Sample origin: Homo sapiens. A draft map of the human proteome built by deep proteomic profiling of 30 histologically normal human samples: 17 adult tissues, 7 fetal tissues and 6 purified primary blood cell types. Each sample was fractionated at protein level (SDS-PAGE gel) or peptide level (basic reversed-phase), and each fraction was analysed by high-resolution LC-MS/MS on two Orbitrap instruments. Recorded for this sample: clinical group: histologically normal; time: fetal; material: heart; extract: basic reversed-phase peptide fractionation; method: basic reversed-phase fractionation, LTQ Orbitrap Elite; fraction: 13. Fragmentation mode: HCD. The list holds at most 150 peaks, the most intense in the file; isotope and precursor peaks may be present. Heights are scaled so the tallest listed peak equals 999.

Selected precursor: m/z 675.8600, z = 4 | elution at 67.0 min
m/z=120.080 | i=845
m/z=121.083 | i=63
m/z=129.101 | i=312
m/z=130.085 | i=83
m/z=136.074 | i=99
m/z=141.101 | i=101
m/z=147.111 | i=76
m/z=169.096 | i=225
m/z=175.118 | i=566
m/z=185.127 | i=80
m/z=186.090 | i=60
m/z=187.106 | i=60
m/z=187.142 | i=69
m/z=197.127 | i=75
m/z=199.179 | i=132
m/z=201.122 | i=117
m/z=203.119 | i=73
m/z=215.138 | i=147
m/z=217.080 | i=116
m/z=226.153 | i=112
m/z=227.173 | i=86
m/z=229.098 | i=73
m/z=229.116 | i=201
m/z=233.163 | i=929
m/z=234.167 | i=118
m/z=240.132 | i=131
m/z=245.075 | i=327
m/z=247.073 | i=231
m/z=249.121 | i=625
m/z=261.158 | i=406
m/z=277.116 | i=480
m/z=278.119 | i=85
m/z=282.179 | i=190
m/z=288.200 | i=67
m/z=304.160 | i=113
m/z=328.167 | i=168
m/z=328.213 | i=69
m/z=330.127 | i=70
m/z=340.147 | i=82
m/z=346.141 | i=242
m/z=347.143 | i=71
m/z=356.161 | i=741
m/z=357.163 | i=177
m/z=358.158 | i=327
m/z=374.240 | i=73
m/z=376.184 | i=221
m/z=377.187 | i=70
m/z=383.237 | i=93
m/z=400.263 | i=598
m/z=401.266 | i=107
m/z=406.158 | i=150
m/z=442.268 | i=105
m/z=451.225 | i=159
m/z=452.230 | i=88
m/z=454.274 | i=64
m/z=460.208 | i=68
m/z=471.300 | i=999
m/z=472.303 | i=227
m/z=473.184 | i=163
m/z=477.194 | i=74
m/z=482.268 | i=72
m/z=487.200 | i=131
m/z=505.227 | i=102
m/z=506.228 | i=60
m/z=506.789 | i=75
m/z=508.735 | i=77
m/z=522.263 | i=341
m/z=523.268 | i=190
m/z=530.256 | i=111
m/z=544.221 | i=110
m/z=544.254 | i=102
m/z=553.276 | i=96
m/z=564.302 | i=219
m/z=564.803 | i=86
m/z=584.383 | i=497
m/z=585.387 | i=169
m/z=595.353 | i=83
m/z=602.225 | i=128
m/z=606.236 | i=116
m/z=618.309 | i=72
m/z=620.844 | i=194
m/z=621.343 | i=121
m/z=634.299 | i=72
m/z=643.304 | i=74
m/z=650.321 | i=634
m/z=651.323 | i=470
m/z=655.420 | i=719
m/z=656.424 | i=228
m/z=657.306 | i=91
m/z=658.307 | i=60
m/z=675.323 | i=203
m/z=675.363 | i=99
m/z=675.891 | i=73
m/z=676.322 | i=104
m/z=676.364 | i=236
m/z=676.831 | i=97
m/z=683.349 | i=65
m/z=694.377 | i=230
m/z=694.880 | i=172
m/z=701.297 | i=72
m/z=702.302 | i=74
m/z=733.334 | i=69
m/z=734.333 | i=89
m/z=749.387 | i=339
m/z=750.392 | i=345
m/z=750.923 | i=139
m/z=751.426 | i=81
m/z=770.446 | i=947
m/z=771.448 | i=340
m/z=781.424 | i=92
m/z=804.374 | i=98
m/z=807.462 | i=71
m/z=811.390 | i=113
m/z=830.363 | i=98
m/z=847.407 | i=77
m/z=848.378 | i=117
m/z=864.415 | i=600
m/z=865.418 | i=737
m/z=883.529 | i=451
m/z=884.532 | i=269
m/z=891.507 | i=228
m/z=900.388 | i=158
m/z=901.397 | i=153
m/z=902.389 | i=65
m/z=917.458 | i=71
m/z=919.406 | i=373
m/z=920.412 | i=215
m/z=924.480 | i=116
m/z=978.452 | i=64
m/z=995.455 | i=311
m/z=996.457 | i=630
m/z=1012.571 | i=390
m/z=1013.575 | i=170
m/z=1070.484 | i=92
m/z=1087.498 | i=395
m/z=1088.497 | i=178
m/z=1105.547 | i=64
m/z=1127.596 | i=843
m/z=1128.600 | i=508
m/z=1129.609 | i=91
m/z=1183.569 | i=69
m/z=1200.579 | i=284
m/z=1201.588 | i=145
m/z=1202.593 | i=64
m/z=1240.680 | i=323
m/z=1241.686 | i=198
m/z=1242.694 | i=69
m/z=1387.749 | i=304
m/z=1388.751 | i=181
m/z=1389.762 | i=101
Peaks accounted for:
471.300  y4
770.446  y7
233.163  int(IF-CO)
120.080  Imm-F
1127.596  y10
655.420  y6
249.121  a2
400.263  y3
175.118  y1
1128.600  y10+i
584.383  y5
277.116  b2
883.529  y8
261.158  int(IF)
1087.498  b10
1012.571  y9
919.406  b8
771.448  y7+i
245.075  int(DE)
358.158  int(IDE)
1240.680  y11
1387.749  y12
1200.579  b11
884.532  y8+i
694.377  y12^2
891.507  y16^2
656.424  y6+i
472.303  y4+i
169.096  int(AP)
376.184  int(FID)
564.302  y10^2
920.412  b8+i
229.116  int(ID)
1241.686  y11+i
620.844  y11^2
282.179  int(PAI)
1388.751  y12+i
1088.497  b10+i
694.880  y12^2+i
1013.575  y9+i
585.387  y5+i
473.184  int(DELD)
406.158  b3
1201.588  b11+i
750.923  y13^2
199.179  int(II-CO)
240.132  int(APA)
621.343  y11^2+i
234.167  int(IF-CO)+i
201.122  int(ID-CO)
848.378  b7
217.080  int(DE-CO)
606.236  b5
226.153  int(PK)
401.266  y3+i
442.268  y8^2
544.254  b10^2
505.227  int(FIDE)
141.101  int(AP-CO)
1389.762  y12+2i
830.363  b7-H2O
383.237  y3-NH3
1129.609  y10+2i
734.333  b6
564.803  y10^2+i
227.173  int(II)
278.119  b2+i
340.147  int(IDE-H2O)
751.426  y13^2+i
185.127  int(AI)
508.735  b9^2
506.789  y9^2
477.194  b4
374.240  int(IIF)
807.462  y14^2
377.187  int(FID)+i
330.127  int(EEA)
1242.694  y11+2i
328.213  y6^2
460.208  b8^2
902.389  b8-NH3
454.274  y4-NH3
1202.593  b11+2i
121.083  Imm-F+i
506.228  int(FIDE)+i
Top hit: FEEAEKNAPAIIFIDELDAIAPKR, confident, 99%
Modified residues: none
Monoisotopic mass: 2699.4170 Da
Mass error: -2.3 ppm
Observed mass: 2699.411 Da
Stretches of unproven order: F1-E2, P22-K23